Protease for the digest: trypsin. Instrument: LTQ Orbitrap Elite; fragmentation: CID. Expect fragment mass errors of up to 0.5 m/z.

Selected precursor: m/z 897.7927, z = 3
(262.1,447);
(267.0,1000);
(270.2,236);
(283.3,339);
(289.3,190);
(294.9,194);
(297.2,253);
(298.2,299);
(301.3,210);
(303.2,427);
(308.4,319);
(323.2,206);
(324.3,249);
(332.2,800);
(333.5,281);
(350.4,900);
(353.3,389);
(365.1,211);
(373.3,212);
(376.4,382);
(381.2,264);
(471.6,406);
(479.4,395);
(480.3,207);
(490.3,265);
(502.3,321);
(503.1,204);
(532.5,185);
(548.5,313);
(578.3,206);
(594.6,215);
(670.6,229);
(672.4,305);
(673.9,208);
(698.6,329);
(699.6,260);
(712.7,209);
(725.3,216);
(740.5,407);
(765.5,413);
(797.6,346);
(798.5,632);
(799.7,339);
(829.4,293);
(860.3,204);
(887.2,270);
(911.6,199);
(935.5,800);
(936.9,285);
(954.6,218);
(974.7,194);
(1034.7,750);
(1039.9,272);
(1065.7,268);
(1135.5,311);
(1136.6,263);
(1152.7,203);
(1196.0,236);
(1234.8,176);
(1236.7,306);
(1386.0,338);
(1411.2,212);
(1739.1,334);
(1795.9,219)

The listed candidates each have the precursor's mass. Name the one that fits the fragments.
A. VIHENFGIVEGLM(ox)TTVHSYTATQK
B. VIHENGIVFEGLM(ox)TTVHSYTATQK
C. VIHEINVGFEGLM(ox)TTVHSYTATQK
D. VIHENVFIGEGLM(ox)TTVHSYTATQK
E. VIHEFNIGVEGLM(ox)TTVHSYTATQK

VIHENFGIVEGLM(ox)TTVHSYTATQK, choice A.

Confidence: 0.99
Explained peaks: 376.4 y3; 548.5 y5; 798.5 y7; 935.5 y8; 1034.7 y9; 1135.5 y10; 1236.7 y11; 350.4 b3; 479.4 b4; 297.2 b5^2; 740.5 b6; 797.6 b7; 829.4 b15^2; 799.7 y7 iso1; 1136.6 y10 iso1